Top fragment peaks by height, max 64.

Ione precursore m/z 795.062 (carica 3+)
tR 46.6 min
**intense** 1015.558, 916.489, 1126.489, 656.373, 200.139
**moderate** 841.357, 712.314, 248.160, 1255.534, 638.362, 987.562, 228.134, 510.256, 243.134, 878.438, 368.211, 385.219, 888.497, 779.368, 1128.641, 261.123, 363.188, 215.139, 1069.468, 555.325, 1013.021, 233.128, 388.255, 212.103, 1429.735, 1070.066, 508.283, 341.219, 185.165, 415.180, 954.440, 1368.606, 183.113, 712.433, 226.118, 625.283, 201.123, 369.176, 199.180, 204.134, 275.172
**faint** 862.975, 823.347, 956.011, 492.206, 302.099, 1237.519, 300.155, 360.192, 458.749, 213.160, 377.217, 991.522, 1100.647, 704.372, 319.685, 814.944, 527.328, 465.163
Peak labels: int. VI-CO at 185.165; int. VI at 213.160; int. IT at 215.139; int. PY-CO at 233.128; int. IE at 243.134; y2 at 248.160; int. PY at 261.123; int. IEG at 300.155; int. EGD at 302.099; b6-H2O²⁺ at 319.685; int. PYV at 360.192; y3 at 363.188; b7-H2O²⁺ at 368.211; b7²⁺ at 377.217; b3 at 385.219; int. IEGD at 415.180; b8²⁺ at 458.749; int. SDFD at 465.163; b9²⁺ at 508.283; y4 at 510.256; a5 at 527.328; b5 at 555.325; y5 at 625.283; b6-H2O at 638.362; b6 at 656.373; y6 at 712.314; y7-H2O at 823.347; y7 at 841.357; a8 at 888.497; b8 at 916.489; y8 at 954.440; a9 at 987.562; b9 at 1015.558; y9 at 1069.468; a10 at 1100.647; y10 at 1126.489; b10 at 1128.641; y11-H2O at 1237.519; y11 at 1255.534; y12 at 1368.606; b13 at 1429.735
Peptide: RLDGITPYVIEGDIESDFDTK
Chance of being right: 0.99
Mods: none | Intensity explained: 73% | Protein: Hydrogenase accessory protein HypB (Cthe_3017, A3DJT4) | Location: 56-76 | Species: Acetivibrio thermocellus

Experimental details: Recorded for this sample: organism: SEM1b microbial consortium (Ruminiclostridium thermocellum, Coprothermobacter proteolyticus, Methanothermobacter thermautotrophicus and others); material: cells from culture; medium: spruce cellulose medium; time: 13 h. The protease used was trypsin. Instrument and fragmentation method: Q Exactive, HCD.